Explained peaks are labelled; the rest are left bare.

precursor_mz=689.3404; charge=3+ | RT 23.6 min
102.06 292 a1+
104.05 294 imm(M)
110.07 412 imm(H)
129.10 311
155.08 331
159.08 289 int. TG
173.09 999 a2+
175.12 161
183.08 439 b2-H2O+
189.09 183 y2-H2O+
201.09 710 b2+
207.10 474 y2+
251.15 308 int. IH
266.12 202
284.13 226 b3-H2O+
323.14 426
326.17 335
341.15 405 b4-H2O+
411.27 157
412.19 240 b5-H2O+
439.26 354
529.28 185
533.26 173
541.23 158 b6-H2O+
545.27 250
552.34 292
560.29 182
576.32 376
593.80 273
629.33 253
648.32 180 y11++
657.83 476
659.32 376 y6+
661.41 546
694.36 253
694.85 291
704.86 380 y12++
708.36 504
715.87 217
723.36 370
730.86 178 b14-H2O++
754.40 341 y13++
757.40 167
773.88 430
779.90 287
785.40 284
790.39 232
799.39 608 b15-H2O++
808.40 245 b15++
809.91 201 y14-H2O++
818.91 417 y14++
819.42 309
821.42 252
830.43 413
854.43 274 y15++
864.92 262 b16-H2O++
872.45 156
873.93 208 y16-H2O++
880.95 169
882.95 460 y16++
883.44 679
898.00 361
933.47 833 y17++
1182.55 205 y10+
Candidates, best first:
* EATGAEVLIHRDDAHMLTS - high
PTMs: none
Theoretical neutral mass: 2064.9899 Da
Error: +4.6 ppm
Share of listed intensity explained: 50%
Bonds covered: 11 of 18
Source protein: Glyoxylase, beta-lactamase superfamily II (SAMN02745219_02307, A0A1M6IEQ9)
Location: 70-88
Observed mass: 2064.999 Da
Termini: one end was not made by the enzyme
Order not fixed by the main ion series: E1-A2, H10-D13, A14-H15, M16-L17, T18-S19

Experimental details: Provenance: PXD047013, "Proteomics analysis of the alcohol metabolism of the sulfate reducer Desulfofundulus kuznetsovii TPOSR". Species: Desulfofundulus sp. TPOSR. Enzymatic digestion was performed using trypsin. How were the spectra acquired? On Orbitrap Exploris 480, using HCD.